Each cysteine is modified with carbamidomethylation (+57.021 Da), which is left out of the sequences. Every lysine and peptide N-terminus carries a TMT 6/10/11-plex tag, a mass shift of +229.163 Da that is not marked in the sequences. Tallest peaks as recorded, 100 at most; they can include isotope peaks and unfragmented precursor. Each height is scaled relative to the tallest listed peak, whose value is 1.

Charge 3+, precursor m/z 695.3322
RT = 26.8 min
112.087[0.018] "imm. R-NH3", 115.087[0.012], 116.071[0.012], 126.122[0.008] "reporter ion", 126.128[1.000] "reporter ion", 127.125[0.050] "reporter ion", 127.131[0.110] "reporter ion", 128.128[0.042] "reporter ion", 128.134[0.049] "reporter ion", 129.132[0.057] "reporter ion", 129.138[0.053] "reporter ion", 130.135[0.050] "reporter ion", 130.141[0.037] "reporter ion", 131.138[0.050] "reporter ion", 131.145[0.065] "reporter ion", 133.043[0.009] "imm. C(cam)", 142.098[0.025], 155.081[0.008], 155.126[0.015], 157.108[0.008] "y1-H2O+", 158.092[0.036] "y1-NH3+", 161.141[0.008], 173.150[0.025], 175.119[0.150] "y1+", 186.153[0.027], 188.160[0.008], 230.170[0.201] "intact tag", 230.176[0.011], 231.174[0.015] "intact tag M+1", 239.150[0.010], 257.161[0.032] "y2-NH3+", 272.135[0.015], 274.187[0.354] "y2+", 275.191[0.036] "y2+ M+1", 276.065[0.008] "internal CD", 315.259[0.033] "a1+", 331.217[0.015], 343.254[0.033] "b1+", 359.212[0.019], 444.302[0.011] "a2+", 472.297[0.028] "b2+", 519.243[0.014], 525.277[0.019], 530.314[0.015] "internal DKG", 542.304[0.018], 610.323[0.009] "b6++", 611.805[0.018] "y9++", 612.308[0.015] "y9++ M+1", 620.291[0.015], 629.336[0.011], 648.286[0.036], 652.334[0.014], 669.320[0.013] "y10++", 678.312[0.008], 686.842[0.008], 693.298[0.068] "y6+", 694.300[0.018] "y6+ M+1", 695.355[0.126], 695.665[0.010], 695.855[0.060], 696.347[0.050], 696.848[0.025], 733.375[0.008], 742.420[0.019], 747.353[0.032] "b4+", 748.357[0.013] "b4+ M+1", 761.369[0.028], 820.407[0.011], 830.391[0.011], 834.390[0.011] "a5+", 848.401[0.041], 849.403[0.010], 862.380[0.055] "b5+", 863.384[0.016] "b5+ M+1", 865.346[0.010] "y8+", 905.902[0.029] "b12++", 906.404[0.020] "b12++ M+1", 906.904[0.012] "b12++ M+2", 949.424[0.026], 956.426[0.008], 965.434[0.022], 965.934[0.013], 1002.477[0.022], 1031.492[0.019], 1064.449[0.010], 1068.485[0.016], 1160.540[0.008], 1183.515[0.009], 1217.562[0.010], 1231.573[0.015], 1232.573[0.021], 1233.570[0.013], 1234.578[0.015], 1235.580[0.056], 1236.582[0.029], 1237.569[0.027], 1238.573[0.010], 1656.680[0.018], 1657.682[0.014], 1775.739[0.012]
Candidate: IECDDKGDGSCDVR
Assignment confidence: confident
Alternatives: none
Molecular formula: C77[13C]8H140N22[15N]2O32S2
Bond coverage: 8 of 13
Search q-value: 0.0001

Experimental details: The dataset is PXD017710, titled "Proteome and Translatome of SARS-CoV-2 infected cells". The sample under study is from Homo sapiens. The sample: run type: fraction series; material: cells; fraction: 1. The protein sample was treated with trypsin for digestion. How were the spectra acquired? On Q Exactive HF, using HCD.